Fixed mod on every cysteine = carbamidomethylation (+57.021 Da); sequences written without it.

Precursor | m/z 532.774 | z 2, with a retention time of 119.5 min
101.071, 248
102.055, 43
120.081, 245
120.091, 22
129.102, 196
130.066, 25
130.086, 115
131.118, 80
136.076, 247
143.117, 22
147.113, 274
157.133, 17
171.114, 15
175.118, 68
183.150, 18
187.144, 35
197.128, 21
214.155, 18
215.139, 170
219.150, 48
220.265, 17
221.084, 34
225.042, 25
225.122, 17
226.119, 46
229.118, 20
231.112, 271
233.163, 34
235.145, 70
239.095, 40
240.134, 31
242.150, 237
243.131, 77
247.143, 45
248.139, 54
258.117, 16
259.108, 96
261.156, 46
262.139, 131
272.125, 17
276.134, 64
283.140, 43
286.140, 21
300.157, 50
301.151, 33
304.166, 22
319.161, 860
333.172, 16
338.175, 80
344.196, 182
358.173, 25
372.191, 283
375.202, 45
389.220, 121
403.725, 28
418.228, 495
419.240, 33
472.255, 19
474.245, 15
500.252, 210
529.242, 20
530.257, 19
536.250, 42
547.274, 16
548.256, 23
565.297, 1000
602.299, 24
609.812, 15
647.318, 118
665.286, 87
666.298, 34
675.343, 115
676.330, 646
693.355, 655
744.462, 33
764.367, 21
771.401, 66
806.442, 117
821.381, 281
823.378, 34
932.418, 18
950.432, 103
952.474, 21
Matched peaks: 147.11 (y1+ +K), 262.14 (y2+ +D), 319.16 (y3+ +G), 418.23 (y4+ +V), 565.30 (y5+ +F), 693.36 (y6+ +Q), 806.44 (y7+ +I), 403.73 (y7++), 259.11 (b2+ +[Gln->pyro-Glu]-QF), 372.19 (b3+ +I), 500.25 (b4+ +Q), 647.32 (b5+ +F), 129.10 (y1-H2O+), 130.09 (y1-NH3+), 301.15 (y3-H2O+), 675.34 (y6-H2O+), 676.33 (y6-NH3+), 338.18 (y6-H2O++), 231.11 (a2+), 344.20 (a3+), 472.26 (a4+), 214.16 (internal-IQ-CO), 219.15 (internal-FV-CO), 242.15 (internal-IQ), 247.14 (internal-FV), 248.14 (internal-QF-CO), 272.13 (internal-VGD), 276.13 (internal-QF), 304.17 (internal-FVG), 375.20 (internal-QFV), 389.22 (internal-FIQ), 101.07 (imm Q), 120.08 (imm F)
Matches:
  [Gln->pyro-Glu]-QFIQFVGDK	confident
Mods: cyclisation to pyroglutamate on the N-terminus
Elemental formula: C51H73N11O14
Calculated mass: 1063.5338 Da
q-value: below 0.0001
Observed mass: 1063.533 Da
Residues whose order the peaks leave open: Q1-F2

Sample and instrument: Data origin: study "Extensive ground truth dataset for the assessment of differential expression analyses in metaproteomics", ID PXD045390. Proteins were proteolysed with trypsin. Measured on Orbitrap Exploris 480 (HCD).